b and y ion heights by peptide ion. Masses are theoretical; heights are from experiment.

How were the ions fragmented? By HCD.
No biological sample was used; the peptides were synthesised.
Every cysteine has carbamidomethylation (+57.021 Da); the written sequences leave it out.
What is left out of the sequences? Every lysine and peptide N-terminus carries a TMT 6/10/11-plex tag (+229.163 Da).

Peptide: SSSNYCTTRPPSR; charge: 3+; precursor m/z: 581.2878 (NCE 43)
175.119 : 0.65 [y1]
228.632 : 0.08 [y4++]
262.151 : 0.04 [y2]
306.682 : 0.02 [y5++]
317.202 : 0.12 [b1]
357.206 : 0.04 [y6++]
359.204 : 0.19 [y3]
404.234 : 0.18 [b2]
407.730 : 0.04 [y7++]
456.257 : 1.00 [y4]
487.745 : 0.03 [y8++]
491.266 : 0.29 [b3]
569.277 : 0.05 [y9++]
605.309 : 0.91 [b4]
612.358 : 0.01 [y5]
626.299 : 0.03 [y10++]
643.803 : 0.09 [b9++]
669.815 : 0.03 [y11++]
692.330 : 0.01 [b10++]
713.331 : 0.07 [y12++]
768.373 : 0.19 [b5]
784.372 : 0.08 [b12++]
814.453 : 0.01 [y7]
928.403 : 0.04 [b6]
974.484 : 0.02 [y8]
1029.451 : 0.01 [b7]
1130.499 : 0.03 [b8]

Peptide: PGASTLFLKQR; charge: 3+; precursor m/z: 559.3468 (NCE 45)
175.119 : 1.00 [y1]
303.178 : 0.22 [y2]
327.223 : 0.03 [b1]
330.721 : 0.06 [y3++]
384.244 : 0.33 [b2]
387.263 : 0.08 [y4++]
455.282 : 0.53 [b3]
460.798 : 0.06 [y5++]
517.340 : 0.03 [y6++]
542.314 : 0.61 [b4]
611.379 : 0.06 [y8++]
643.361 : 0.94 [b5]
646.898 : 0.08 [y9++]
660.435 : 0.14 [y3]
675.409 : 0.06 [y10++]
687.431 : 0.06 [b9++]
751.461 : 0.06 [b10++]
756.445 : 0.64 [b6]
773.519 : 0.19 [y4]
920.588 : 0.36 [y5]
1033.672 : 0.25 [y6]
1134.720 : 0.17 [y7]
1221.752 : 0.22 [y8]
1292.789 : 0.19 [y9]
1349.810 : 0.36 [y10]

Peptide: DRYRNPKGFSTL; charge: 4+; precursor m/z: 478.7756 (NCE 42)
132.102 : 1.00 [y1]
233.150 : 0.46 [y2]
251.153 : 0.34 [b2++]
274.159 : 0.20 [b4+++]
312.173 : 0.17 [b5+++]
332.684 : 0.03 [b3++]
344.524 : 0.03 [b6+++]
345.197 : 0.63 [b1]
410.735 : 0.22 [b4++]
416.914 : 0.02 [y9+++]
441.268 : 0.06 [y6++]
463.610 : 0.12 [b7+++]
467.756 : 0.15 [b5++]
471.268 : 0.15 [y10+++]
482.617 : 0.38 [b8+++]
501.298 : 0.06 [b2]
516.283 : 0.31 [b6++]
523.302 : 0.18 [y11+++]
531.640 : 0.23 [b9+++]
560.651 : 0.06 [b10+++]
594.333 : 0.08 [b11+++]
624.867 : 0.05 [y9++]
664.362 : 0.08 [b3]
706.398 : 0.11 [y10++]
1031.558 : 0.06 [b6]

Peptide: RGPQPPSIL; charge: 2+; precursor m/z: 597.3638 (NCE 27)
132.102 : 0.02 [y1]
245.186 : 0.06 [y2]
334.706 : 0.09 [b4++]
383.232 : 0.21 [b5++]
386.271 : 0.08 [b1]
429.271 : 0.04 [y4]
431.758 : 0.07 [b6++]
443.293 : 0.03 [b2]
475.274 : 0.46 [b7++]
526.324 : 0.74 [y5]
531.817 : 1.00 [b8++]
540.346 : 0.02 [b3]
668.404 : 0.41 [b4]
949.542 : 0.03 [b7]

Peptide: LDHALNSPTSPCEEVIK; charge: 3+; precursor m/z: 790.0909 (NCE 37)
298.174 : 0.55 [b3++]
333.692 : 0.54 [b4++]
343.254 : 0.10 [b1]
376.276 : 1.00 [y1]
390.234 : 0.15 [b5++]
447.256 : 0.27 [b6++]
458.281 : 0.60 [b2]
489.360 : 1.00 [y2]
490.772 : 0.29 [b7++]
503.776 : 0.01 [y6++]
539.298 : 0.06 [b8++]
552.302 : 0.12 [y7++]
588.428 : 0.47 [y3]
589.822 : 0.02 [b9++]
595.340 : 0.49 [b3]
633.338 : 0.04 [b10++]
646.342 : 0.03 [y9++]
666.377 : 0.56 [b4]
717.471 : 0.33 [y4]
761.880 : 0.09 [b12++]
779.461 : 0.30 [b5]
846.513 : 0.27 [y5]
893.504 : 0.34 [b6]
980.536 : 0.20 [b7]
1006.544 : 0.21 [y6]
1103.597 : 0.40 [y7]
1178.637 : 0.03 [b9]
1190.629 : 0.07 [y8]
1265.669 : 0.04 [b10]
1291.677 : 0.04 [y9]
1388.729 : 0.04 [y10]

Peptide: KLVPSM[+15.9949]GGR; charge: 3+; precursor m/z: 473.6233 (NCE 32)
175.119 : 0.31 [y1]
232.140 : 0.01 [y2]
289.162 : 0.03 [y3]
294.218 : 0.12 [b1++]
310.645 : 0.03 [y6++]
350.760 : 0.38 [b2++]
400.294 : 1.00 [b3++]
448.820 : 0.01 [b4++]
492.336 : 0.07 [b5++]
523.229 : 0.02 [y5]
565.854 : 0.04 [b6++]
594.365 : 0.02 [b7++]
620.282 : 0.26 [y6]
622.875 : 0.32 [b8++]
700.512 : 0.03 [b2]
719.350 : 0.02 [y7]
799.581 : 0.05 [b3]
832.435 : 0.02 [y8]

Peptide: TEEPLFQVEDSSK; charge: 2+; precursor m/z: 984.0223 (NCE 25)
331.218 : 0.16 [b1]
376.276 : 0.13 [y1]
460.260 : 0.36 [b2]
463.308 : 0.09 [y2]
550.340 : 0.90 [y3]
589.303 : 1.00 [b3]
665.367 : 0.23 [y4]
686.356 : 0.05 [b4]
689.874 : 0.09 [y10++]
794.409 : 0.25 [y5]
799.440 : 0.23 [b5]
893.478 : 0.20 [y6]
946.508 : 0.29 [b6]
1021.536 : 0.25 [y7]
1074.567 : 0.21 [b7]
1168.605 : 0.20 [y8]
1173.635 : 0.18 [b8]
1281.689 : 0.06 [y9]
1302.678 : 0.14 [b9]
1378.742 : 0.77 [y10]
1417.705 : 0.60 [b10]
1504.737 : 0.03 [b11]
1507.784 : 0.20 [y11]
1591.769 : 0.04 [b12]
1636.827 : 0.08 [y12]

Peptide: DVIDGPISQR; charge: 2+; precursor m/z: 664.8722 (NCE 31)
175.119 : 0.10 [y1]
303.178 : 0.01 [y2]
345.197 : 0.16 [b1]
390.210 : 0.02 [y3]
444.266 : 0.12 [b2]
557.350 : 0.09 [b3]
600.346 : 0.02 [y5]
657.368 : 1.00 [y6]
672.377 : 0.73 [b4]
729.398 : 0.13 [b5]
772.395 : 0.06 [y7]
826.451 : 0.02 [b6]
885.479 : 0.06 [y8]
939.535 : 0.07 [b7]
984.547 : 0.08 [y9]
1026.567 : 0.03 [b8]
1154.625 : 0.03 [b9]

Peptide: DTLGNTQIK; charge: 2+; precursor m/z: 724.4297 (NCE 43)
345.197 : 0.96 [b1]
376.276 : 1.00 [y1]
446.245 : 0.72 [b2]
489.360 : 0.48 [y2]
559.329 : 0.35 [b3]
616.350 : 0.28 [b4]
617.418 : 0.17 [y3]
718.466 : 0.21 [y4]
730.393 : 0.46 [b5]
831.441 : 0.27 [b6]
889.530 : 0.24 [y6]
959.500 : 0.33 [b7]
1002.615 : 0.09 [y7]
1072.584 : 0.13 [b8]
1103.662 : 0.06 [y8]

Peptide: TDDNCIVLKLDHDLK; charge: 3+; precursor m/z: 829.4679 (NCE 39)
331.218 : 0.14 [b1]
376.276 : 1.00 [y1]
446.245 : 0.41 [b2]
489.360 : 0.90 [y2]
561.272 : 0.67 [b3]
604.387 : 0.22 [y3]
675.315 : 0.23 [b4]
741.446 : 0.51 [y4]
759.424 : 0.10 [b9++]
835.345 : 0.66 [b5]
856.473 : 0.14 [y5]
873.479 : 0.14 [b11++]
948.429 : 0.37 [b6]
969.557 : 0.15 [y6]
999.522 : 0.09 [b13++]
1047.498 : 0.37 [b7]
1160.582 : 0.13 [b8]

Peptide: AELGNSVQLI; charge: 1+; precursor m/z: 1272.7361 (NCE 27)
301.207 : 0.08 [b1]
373.245 : 0.02 [y3]
430.250 : 0.25 [b2]
543.334 : 0.30 [b3]
600.355 : 0.13 [b4]
714.398 : 0.26 [b5]
801.430 : 0.44 [b6]
843.493 : 0.04 [y8]
900.499 : 0.81 [b7]
972.536 : 0.03 [y9]
1028.557 : 1.00 [b8]
1141.641 : 0.97 [b9]

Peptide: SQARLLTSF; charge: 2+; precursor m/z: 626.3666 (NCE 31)
166.086 : 0.60 [y1]
253.118 : 0.80 [y2]
317.202 : 0.40 [b1]
336.703 : 0.80 [b4++]
445.261 : 0.40 [b2]
449.787 : 0.40 [b6++]
500.311 : 0.80 [b7++]
516.298 : 0.20 [b3]
543.827 : 1.00 [b8++]
807.472 : 0.20 [y7]
898.567 : 0.20 [b6]
935.531 : 0.40 [y8]

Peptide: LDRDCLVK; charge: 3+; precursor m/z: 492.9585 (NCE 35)
238.176 : 0.05 [y2++]
307.695 : 0.10 [b3++]
343.254 : 0.08 [b1]
365.208 : 0.52 [b4++]
376.276 : 1.00 [y1]
445.224 : 0.17 [b5++]
458.281 : 0.24 [b2]
475.344 : 0.86 [y2]
501.766 : 0.13 [b6++]
510.297 : 0.34 [y6++]
551.300 : 0.20 [b7++]
567.811 : 0.09 [y7++]
588.428 : 0.21 [y3]
614.382 : 0.03 [b3]
729.409 : 0.09 [b4]
748.459 : 0.14 [y4]
863.486 : 0.05 [y5]
1002.524 : 0.03 [b6]
1101.592 : 0.04 [b7]